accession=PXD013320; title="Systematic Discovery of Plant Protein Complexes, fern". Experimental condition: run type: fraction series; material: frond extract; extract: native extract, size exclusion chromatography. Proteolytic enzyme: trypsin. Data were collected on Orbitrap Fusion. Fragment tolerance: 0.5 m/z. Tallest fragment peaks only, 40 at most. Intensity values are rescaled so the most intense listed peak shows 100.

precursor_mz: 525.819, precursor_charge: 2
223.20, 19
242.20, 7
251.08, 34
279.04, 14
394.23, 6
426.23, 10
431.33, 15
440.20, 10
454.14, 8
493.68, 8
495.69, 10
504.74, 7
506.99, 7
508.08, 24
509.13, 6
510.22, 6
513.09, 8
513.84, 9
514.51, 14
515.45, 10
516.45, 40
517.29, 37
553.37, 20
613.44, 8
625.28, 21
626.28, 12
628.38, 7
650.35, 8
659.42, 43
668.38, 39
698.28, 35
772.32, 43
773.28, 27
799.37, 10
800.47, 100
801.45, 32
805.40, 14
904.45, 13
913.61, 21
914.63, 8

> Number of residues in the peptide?
It contains 10 residues.

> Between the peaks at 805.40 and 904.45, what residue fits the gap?
Measured gap 99.05 versus residue mass 99.07: a match to valine (V).

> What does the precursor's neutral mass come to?
That works out to 1049.623 Da: (m/z − 1.00728) × 2.

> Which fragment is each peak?
| m/z | ion |
|---|---|
| 628.38 | y6 |
| 800.47 | y8 |
| 913.61 | y9 |
| 251.08 | b2 |
| 805.40 | b8 |
| 904.45 | b9 |
| 394.23 | b8-H2O++ |
| 223.20 | a2 |
| 516.45 | precursor-H2O++ |
| 801.45 | y8 isotope |
| 914.63 | y9 isotope |

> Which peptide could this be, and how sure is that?
HIGDIIGVVK [confident]